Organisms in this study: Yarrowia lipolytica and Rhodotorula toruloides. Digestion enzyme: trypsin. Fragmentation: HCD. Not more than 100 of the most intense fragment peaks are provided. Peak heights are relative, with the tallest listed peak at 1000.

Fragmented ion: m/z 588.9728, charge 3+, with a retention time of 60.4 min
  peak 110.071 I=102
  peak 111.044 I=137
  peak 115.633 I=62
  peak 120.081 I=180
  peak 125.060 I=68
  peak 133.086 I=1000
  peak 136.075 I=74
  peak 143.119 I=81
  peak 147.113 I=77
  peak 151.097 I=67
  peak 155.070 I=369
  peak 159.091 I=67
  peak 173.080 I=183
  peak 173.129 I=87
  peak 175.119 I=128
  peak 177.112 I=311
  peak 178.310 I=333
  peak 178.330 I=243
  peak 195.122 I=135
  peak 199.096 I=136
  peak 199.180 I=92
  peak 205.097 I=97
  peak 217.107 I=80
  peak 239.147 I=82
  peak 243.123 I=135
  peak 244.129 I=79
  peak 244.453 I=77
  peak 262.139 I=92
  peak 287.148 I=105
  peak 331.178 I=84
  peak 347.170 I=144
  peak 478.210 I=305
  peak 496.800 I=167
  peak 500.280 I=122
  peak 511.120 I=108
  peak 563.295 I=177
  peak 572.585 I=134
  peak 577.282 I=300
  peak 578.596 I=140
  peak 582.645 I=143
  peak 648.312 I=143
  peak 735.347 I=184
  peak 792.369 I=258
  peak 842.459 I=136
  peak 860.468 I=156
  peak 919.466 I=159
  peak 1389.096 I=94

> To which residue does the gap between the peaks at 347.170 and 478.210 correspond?
The gap amounts to 131.040; the matching residue is methionine (M) at residue mass 131.040.

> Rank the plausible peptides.
#1 SLHPQPLSLGSAVMGDR, confident

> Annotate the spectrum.
175.119 [y1+]; 347.170 [y3+]; 478.210 [y4+]; 577.282 [y5+]; 648.312 [y6+]; 735.347 [y7+]; 792.369 [y8+]; 563.295 [b5+]; 860.468 [b8+]; 842.459 [b8-H2O+]; 173.129 [a2+]; 110.071 [H immonium]

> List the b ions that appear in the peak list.
b5 and b8.